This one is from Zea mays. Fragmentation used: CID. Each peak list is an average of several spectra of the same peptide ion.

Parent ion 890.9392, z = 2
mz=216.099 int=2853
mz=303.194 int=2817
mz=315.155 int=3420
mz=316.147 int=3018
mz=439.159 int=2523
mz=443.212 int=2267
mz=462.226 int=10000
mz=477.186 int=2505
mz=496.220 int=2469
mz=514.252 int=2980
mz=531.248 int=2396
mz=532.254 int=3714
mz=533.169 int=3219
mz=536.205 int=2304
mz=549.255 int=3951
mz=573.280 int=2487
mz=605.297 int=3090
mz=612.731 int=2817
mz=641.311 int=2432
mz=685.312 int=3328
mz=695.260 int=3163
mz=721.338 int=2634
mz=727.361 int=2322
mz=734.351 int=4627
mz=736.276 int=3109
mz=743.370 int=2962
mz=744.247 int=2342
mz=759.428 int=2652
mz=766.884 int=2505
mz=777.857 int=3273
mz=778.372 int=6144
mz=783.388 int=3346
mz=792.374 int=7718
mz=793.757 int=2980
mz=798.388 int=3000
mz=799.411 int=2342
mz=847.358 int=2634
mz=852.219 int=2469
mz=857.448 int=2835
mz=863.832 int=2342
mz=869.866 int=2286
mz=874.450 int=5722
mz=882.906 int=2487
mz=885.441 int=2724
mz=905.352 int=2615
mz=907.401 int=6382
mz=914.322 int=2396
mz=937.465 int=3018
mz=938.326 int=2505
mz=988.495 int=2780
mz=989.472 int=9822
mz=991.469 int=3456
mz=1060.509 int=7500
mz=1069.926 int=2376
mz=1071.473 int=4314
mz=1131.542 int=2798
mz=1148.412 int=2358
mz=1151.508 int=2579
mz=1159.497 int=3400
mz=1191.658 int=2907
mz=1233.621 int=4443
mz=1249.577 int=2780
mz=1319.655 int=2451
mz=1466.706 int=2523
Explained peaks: 303.19: y3 +GVK, 759.43: y7, 874.45: y8 +N[Deamidated], 989.47: y9 +D, 1060.51: y10 +A, 1131.54: y11 +A, 1466.71: y14 +FST, 783.39: y15(2+) +V, 216.10: b2 +SQ, 315.16: b3 +V, 462.23: b4 +F, 549.26: b5 +S, 721.34: b7 +TA, 792.37: b8 +A, 907.40: b9 +D, 531.25: b5-H2O
Peptide candidates:
1. SQVFSTAADN[Deamidated]QTQVGVK: 0.85
2. SQVFSTAADNQTQ[Deamidated]VGVK: 0.10
3. SQVFSTAADNQ[Deamidated]TQVGVK: 0.05
Stretches of unproven order: S1-Q2, Q11-V14, G15-K17